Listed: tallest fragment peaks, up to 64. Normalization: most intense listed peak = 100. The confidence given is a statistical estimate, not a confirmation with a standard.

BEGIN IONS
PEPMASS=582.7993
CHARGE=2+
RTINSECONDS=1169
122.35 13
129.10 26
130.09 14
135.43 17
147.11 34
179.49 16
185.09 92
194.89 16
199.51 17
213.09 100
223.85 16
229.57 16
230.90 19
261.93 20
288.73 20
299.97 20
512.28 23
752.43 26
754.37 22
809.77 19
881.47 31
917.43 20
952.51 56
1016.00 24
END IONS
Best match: (+26.02)-DAAENKVYTK
Reliability: 0.75
Alternatives: none of these (confidence 0.25)
Observed mass: 1163.584 Da
Peaks accounted for: y1-H2O = 129.10, y1-NH3 = 130.09, y1 = 147.11, a2 = 185.09, b2 = 213.09, y9 2+ = 512.28, y6 = 752.43, b7 = 754.37, y7 = 881.47, b8 = 917.43, y8 = 952.51

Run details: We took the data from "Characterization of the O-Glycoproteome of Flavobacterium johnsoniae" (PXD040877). The biological material was derived from Flavobacterium johnsoniae UW101. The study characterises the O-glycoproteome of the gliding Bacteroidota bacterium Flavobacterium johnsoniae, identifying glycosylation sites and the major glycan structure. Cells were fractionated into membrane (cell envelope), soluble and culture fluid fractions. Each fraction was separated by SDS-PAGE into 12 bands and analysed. Experimental condition: strain: UW101; extract: SDS-PAGE gel bands, trypsin digest. Protease: trypsin. What were the spectra measured on? Orbitrap Fusion Lumos.